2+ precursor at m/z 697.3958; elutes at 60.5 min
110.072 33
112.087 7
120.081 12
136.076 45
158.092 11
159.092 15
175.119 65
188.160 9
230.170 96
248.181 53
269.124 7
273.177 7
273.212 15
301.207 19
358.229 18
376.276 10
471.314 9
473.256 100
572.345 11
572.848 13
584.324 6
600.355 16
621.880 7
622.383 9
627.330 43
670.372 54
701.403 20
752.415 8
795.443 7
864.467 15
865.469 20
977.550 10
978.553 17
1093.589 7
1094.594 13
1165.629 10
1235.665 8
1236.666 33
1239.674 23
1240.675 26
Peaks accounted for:
175.119: y1
1093.589: y9
301.207: b1
358.229: b2
471.314: b3
600.355: b4
701.403: b5
864.467: b6
977.550: b7
158.092: y1-17
273.212: a1
112.087: imm. R-17
136.076: imm. Y
230.170: tag ion
Peptide call: (tmt)-AGIETYLIER
Confidence: high, 99%
Other contenders: n/a
Modified residues: a TMT 6/10/11-plex tag on the N-terminus
Formula: C60[13C]4H105N14[15N]O19
Bond coverage: 8 of 9
Protein: Geranylgeranyl reductase (Synpcc7942_0385, Q31RA2)
Protein positions: 66-75
Organism: Synechococcus elongatus
Measured neutral mass: 1392.777 Da
Order taken from the database: I8-E9

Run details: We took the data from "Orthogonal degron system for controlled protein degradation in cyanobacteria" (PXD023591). The analysed material came from Synechococcus elongatus PCC 7942 = FACHB-805. Acetone precipitation, TFE-assisted reduction/alkylation, trypsin/LysC digestion, C18 StageTip cleanup, TMT labelling and pooling; nanoLC C18 125-min gradient on Q Exactive HF-X, top-15 HCD DDA. Digest: trypsin.